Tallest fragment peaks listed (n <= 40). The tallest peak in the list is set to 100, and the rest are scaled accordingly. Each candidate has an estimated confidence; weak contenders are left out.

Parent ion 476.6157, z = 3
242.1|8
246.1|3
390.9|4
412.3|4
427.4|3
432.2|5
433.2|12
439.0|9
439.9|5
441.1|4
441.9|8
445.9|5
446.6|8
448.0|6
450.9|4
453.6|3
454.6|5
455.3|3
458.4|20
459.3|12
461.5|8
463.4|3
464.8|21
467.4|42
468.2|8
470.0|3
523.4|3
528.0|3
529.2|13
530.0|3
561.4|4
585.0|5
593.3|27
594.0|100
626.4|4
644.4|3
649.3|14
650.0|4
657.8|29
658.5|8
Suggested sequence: IQETR[Label:13C(6)15N(4)]PLSATK[Label:13C(6)15N(2)]R[Label:13C(6)15N(4)]
ID confidence: low
Neutral mass: 1426.825 Da
Fragment annotation: 242.1 is b2 | 439.0 is y11+++ | 529.2 is y9++ | 594.0 is y10++ | 657.8 is y11++

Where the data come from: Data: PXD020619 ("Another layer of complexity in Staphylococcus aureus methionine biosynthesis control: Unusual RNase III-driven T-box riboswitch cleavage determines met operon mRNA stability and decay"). Sample organism: Staphylococcus aureus subsp. aureus str. Newman. Enzyme used for proteolysis: trypsin. MS2 fragmentation method: CID. Low-resolution MS/MS; allow 0.5 m/z on fragment masses.